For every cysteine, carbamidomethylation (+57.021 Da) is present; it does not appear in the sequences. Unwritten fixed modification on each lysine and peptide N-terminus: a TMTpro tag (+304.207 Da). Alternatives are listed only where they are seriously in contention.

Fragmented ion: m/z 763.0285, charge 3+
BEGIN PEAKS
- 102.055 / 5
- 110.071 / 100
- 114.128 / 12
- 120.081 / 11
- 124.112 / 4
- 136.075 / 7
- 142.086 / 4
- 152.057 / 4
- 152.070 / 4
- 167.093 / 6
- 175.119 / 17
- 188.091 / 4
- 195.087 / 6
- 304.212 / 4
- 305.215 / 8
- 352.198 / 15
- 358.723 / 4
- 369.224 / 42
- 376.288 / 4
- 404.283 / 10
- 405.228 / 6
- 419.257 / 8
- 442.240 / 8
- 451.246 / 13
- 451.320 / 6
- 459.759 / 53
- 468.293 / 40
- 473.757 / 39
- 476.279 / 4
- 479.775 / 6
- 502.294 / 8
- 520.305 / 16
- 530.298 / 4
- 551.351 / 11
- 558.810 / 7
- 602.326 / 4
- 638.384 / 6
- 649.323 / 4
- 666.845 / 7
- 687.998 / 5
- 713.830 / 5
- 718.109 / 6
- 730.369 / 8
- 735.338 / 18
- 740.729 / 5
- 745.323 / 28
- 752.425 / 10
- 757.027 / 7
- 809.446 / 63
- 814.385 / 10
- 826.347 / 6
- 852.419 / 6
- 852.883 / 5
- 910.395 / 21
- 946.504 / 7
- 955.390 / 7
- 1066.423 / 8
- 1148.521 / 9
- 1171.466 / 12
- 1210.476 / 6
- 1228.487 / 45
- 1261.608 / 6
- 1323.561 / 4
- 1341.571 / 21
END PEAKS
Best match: VFSNGHLGSEEY[Phospho]DVPPR - confident, 99%
PTMs: phosphorylation on Y12
Monoisotopic mass: 2286.0643 Da
Error: -0.3 ppm
Backbone bonds with an ion: 15 of 16
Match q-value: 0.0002
Protein: E3 ubiquitin-protein ligase CBL-B (CBLB, Q13191)
Protein positions: 654-670
Protein's organism: Homo sapiens
Residues whose order the peaks leave open: none
Matched peaks: 175.119: y1 | 369.224: y3 | 468.293: y4 | 826.347: y6 | 955.390: y7 | 1171.466: y9 | 1228.487: y10 | 1341.571: y11 | 404.283: b1 | 551.351: b2 | 638.384: b3 | 752.425: b4 | 809.446: b5 | 946.504: b6 | 473.757: b6^2 | 530.298: b7^2 | 558.810: b8^2 | 602.326: b9^2 | 666.845: b10^2 | 852.883: b12^2 | 910.395: b13^2 | 352.198: y3-17 | 1066.423: y8-18 | 1210.476: y10-18 | 1323.561: y11-18 | 376.288: a1 | 730.369: parent-98^3 | 757.027: parent-18^3 | 167.093: int GH-28 | 195.087: int GH | 102.055: imm E | 110.071: imm H | 120.081: imm F | 136.075: imm Y | 305.215: whole tag

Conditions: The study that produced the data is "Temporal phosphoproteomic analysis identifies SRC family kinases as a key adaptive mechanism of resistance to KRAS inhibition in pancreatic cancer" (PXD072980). The sample originates from Homo sapiens. Conditions of this sample: material: pancreatic cancer cells. Digestion: trypsin. The peptide ions were fragmented by HCD; the mass spectrometer was Orbitrap Exploris 480.